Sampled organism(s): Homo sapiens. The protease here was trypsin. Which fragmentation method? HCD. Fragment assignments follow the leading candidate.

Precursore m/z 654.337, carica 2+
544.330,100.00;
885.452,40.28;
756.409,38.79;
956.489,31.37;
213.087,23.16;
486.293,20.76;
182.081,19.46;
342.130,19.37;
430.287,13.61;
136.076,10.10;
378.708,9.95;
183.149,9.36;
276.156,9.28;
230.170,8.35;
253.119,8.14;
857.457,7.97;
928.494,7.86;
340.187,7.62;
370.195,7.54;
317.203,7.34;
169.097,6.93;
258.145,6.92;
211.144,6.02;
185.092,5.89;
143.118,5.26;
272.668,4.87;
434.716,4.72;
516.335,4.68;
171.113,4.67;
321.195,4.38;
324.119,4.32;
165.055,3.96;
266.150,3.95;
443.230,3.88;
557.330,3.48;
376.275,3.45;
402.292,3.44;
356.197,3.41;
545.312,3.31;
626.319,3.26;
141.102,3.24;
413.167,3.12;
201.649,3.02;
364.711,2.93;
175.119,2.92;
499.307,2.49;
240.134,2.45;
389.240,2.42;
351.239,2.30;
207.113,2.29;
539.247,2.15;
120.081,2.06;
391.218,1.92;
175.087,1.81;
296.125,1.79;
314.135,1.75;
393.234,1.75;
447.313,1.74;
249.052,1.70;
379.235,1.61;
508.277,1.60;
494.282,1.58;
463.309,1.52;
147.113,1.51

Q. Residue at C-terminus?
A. The residue is tyrosine (Y).

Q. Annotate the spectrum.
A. 182.081 is y1+, 253.119 is y2+, 317.203 is b1+, 430.287 is b2+, 544.330 is b3+, 756.409 is b5+, 885.452 is b6+, 956.489 is b7+, 402.292 is a2+, 516.335 is a3+, 857.457 is a6+, 928.494 is a7+, 143.118 is internal-AV-CO, 171.113 is internal-AV, 185.092 is internal-PD-CO, 213.087 is internal-PD, 324.119 is internal-PDE-H2O, 342.130 is internal-PDE, 413.167 is internal-PDEA, 136.076 is Y immonium, 230.170 is intact tag

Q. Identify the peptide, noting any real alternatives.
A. [+229.1629]-SINPDEAVAY
Reliability: 99%

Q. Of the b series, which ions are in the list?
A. b1, b2, b3, b5, b6 and b7.

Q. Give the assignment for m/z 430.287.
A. Ion b2+ is the peak at m/z 430.287: the first 2 residues (SI), charge 1+.

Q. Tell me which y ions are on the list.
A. y1 and y2.

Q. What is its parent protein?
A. Heat shock-related 70 kDa protein 2 (HSPA2, P54652), residues 365 to 374 (not unique: other genes encoding it, 4).